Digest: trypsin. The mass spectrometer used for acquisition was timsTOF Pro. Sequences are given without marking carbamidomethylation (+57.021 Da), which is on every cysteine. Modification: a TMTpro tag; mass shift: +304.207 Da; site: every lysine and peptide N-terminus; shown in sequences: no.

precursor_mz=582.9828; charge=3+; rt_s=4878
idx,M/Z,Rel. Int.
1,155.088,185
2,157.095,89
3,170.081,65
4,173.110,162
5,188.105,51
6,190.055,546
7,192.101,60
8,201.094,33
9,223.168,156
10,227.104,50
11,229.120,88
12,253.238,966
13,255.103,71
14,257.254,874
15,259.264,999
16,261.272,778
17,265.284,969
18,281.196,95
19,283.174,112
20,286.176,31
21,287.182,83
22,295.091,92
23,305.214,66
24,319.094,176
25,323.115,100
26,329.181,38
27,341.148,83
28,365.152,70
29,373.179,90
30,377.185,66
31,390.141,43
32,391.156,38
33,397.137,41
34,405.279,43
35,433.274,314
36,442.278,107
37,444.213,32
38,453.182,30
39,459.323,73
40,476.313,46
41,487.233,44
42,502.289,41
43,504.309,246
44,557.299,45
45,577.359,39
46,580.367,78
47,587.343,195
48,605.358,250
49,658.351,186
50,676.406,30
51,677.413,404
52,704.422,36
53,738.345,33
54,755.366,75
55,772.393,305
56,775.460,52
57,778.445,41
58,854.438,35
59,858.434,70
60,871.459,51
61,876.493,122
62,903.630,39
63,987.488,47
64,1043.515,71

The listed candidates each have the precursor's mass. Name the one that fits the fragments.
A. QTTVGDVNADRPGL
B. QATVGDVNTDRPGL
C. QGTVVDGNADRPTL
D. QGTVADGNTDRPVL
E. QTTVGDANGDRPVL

Option B.

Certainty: 99%
Annotation: 433.27 is b1 | 772.39 is y7 | 605.36 is b3 | 504.31 is b2 | 587.34 is b3-H2O | 658.35 is y6 | 442.28 is y4 | 755.37 is y7-NH3 | 1043.52 is y10 | 305.21 is tag ion | 871.46 is y8 | 476.31 is a2 | 557.30 is y5 | 405.28 is a1 | 577.36 is a3 | 704.42 is b4 | 854.44 is y8-NH3 | 286.18 is y3